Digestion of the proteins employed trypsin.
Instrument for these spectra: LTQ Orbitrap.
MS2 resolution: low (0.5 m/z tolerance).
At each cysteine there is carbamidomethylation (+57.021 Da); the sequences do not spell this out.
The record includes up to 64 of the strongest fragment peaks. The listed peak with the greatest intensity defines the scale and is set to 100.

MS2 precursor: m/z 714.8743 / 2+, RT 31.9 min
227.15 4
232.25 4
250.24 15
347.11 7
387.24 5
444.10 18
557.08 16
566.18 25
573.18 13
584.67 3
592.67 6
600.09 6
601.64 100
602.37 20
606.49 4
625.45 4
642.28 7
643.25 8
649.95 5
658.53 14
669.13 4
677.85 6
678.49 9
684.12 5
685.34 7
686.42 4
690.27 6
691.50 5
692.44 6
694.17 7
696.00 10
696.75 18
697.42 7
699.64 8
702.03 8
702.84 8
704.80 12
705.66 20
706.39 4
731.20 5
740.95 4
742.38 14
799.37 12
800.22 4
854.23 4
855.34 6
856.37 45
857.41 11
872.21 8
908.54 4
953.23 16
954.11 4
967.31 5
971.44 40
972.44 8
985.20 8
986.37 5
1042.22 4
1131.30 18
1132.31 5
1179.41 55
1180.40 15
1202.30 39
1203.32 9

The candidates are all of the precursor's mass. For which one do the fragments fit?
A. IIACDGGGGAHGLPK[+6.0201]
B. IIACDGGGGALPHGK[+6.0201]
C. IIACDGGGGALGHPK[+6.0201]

It's C: IIACDGGGGALGHPK[+6.0201]. Matches among the b and y ions: 16 for A, 17 for B and 20 for C.

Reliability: very high, 99%
What each peak is:
- 250.24: y2
- 387.24: y3
- 444.10: y4
- 557.08: y5
- 685.34: y7
- 742.38: y8
- 799.37: y9
- 856.37: y10
- 971.44: y11
- 1131.30: y12
- 566.18: y12²⁺
- 1202.30: y13
- 601.64: y13²⁺
- 658.53: y14²⁺
- 227.15: b2
- 573.18: b5
- 872.21: b10
- 985.20: b11
- 1042.22: b12
- 1179.41: b13
- 669.13: b7-H2O
- 854.23: b10-H2O
- 967.31: b11-H2O
- 705.66: prec-H2O²⁺
- 686.42: y7 isotope
- 800.22: y9 isotope
- 857.41: y10 isotope
- 972.44: y11 isotope
- 986.37: b11 isotope
- 1132.31: y12 isotope
- 1180.40: b13 isotope
- 1203.32: y13 isotope